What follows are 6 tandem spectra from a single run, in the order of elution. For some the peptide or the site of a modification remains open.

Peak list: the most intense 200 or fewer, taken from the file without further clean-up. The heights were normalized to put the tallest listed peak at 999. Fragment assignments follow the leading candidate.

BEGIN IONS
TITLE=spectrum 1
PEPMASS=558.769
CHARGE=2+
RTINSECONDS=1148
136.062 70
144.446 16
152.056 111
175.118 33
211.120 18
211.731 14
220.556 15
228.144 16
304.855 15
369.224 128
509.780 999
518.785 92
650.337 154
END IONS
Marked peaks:
175.118: y1 +R
369.224: y3 +PP
228.144: b2 +AR
211.120: b2-NH3
650.337: b6-H3PO4
509.780: precursor-H3PO4(2+)
Match: ARQPQS(+79.97)PPR (likely)

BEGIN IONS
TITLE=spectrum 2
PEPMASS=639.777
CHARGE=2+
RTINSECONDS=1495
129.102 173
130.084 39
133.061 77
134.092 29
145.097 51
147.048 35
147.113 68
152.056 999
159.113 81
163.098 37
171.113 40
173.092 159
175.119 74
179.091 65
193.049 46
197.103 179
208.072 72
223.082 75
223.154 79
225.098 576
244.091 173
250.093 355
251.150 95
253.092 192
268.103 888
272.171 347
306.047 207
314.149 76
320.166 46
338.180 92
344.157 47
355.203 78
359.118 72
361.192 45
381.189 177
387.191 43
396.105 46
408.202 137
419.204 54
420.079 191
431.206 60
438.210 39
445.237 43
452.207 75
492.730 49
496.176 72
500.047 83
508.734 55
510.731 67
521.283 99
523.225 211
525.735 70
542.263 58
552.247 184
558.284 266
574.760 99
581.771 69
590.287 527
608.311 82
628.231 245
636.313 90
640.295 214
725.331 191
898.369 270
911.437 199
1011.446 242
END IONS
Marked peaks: -
Match: not identified

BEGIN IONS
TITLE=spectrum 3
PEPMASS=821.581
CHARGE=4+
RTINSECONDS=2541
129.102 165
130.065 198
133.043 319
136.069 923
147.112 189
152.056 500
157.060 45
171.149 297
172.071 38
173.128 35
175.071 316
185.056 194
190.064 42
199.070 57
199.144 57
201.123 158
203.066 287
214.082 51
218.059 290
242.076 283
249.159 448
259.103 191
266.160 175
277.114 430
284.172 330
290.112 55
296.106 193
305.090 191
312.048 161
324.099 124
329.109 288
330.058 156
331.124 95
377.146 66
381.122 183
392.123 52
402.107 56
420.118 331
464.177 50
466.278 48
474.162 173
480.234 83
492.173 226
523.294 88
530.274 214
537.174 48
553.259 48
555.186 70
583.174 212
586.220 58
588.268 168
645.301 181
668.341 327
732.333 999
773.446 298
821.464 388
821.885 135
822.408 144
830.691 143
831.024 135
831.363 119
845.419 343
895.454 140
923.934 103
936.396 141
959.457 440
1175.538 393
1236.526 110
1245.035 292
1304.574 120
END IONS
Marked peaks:
147.112: y1 +K
284.172: y2 +H
530.274: y4 +M(+15.99)V
645.301: y5 +D
732.333: y6 +S
845.419: y7 +L
959.457: y8 +N
480.234: y8(2+)
1175.538: y10 +SE
588.268: y10(2+)
1304.574: y11 +E
923.934: y16(2+)
203.066: b2 +DS
420.118: b4 +GC(+57.02)
583.174: b5 +Y
129.102: y1-H2O
266.160: y2-H2O
466.278: y4-CH4SO
185.056: b2-H2O
242.076: b3-H2O
402.107: b4-H2O
175.071: a2
392.123: a4
555.186: a5
259.103: int(SGN)
305.090: int(SGC(+57.02))
331.124: int(SEN)
381.122: int(GC(+57.02)Y)
133.043: Imm-C(cam)
Match: DSGC(+57.02)YISSGNS(+79.97)DNGKEDLESENLSDM(+15.99)VHK (toss-up); or DSGC(+57.02)YIS(+79.97)SGNSDNGKEDLESENLSDM(+15.99)VHK (long shot); or DSGC(+57.02)YISS(+79.97)GNSDNGKEDLESENLSDM(+15.99)VHK (long shot)
Same sequence; the site is what is uncertain.
Protein match: SAM domain-containing protein SAMSN-1 (SAMSN1, Q9NSI8)
Protein positions: 337-365
Protein's organism: Homo sapiens

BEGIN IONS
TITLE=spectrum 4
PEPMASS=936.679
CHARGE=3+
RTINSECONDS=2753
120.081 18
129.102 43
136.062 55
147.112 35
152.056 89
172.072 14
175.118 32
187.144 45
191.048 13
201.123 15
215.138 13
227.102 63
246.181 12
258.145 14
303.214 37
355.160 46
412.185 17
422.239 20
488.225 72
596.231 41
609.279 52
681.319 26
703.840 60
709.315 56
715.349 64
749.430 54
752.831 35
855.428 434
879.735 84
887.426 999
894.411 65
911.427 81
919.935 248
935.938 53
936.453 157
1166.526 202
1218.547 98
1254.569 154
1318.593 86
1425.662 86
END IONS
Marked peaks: -
Match: no reliable match

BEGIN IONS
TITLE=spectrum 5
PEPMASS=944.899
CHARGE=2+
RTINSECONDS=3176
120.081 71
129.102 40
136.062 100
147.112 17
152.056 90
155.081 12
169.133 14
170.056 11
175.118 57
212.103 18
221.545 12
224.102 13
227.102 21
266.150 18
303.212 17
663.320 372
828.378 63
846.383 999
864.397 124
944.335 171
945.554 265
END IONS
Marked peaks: -
Match: not identified

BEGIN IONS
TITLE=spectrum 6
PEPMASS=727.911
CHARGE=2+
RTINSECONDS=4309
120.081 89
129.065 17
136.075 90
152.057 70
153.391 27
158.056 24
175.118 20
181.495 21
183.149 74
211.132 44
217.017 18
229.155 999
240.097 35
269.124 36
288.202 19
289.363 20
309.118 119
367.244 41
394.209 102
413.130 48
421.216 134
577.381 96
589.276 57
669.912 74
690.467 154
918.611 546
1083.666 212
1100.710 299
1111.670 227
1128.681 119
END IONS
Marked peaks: -
Match: no reliable match

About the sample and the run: Biological source: Homo sapiens. Proteomic and phosphoproteomic profiling of a panel of AML, esophageal and hepatocellular carcinoma cell lines, each grown in three independent cultures, to train a machine learning model that ranks anti-cancer drugs by efficacy. Runs are basal profiles without drug treatment. Experimental condition: material: cancer cell line. Protease used: trypsin. What were the spectra measured on? Q Exactive Plus.